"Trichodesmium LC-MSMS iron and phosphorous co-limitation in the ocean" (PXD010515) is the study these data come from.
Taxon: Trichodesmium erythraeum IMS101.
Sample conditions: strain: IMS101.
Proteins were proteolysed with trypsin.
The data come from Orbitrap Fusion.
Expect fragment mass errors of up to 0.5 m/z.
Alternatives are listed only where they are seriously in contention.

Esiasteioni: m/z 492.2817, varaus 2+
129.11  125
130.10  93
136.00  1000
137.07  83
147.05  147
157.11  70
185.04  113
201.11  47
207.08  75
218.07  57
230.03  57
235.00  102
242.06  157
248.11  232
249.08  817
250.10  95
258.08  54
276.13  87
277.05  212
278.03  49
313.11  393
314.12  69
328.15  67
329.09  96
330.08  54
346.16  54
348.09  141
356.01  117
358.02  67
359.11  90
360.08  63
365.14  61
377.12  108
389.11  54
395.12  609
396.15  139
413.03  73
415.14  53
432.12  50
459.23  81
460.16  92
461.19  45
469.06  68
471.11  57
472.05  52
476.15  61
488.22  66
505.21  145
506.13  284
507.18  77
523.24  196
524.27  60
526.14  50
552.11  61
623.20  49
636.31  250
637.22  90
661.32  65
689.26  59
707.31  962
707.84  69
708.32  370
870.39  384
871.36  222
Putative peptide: IYALQFTK - 99%
Modifications: none | Molecular formula: C48H74N10O12 | Error: +0.1 ppm | Cleavages seen: 7 of 7 | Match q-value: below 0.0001 | Source protein: Glutathione synthetase (gshB, Q10X16) | Taxon: Trichodesmium erythraeum
What each peak is:
* 147.05 = y1
* 248.11 = y2
* 395.12 = y3
* 523.24 = y4
* 636.31 = y5
* 707.31 = y6
* 870.39 = y7
* 277.05 = b2
* 348.09 = b3
* 461.19 = b4
* 129.11 = y1-H2O
* 230.03 = y2-H2O
* 377.12 = y3-H2O
* 505.21 = y4-H2O
* 689.26 = y6-H2O
* 249.08 = a2
* 136.00 = Imm-Y
* 396.15 = y3 isotope
* 524.27 = y4 isotope
* 637.22 = y5 isotope
* 871.36 = y7 isotope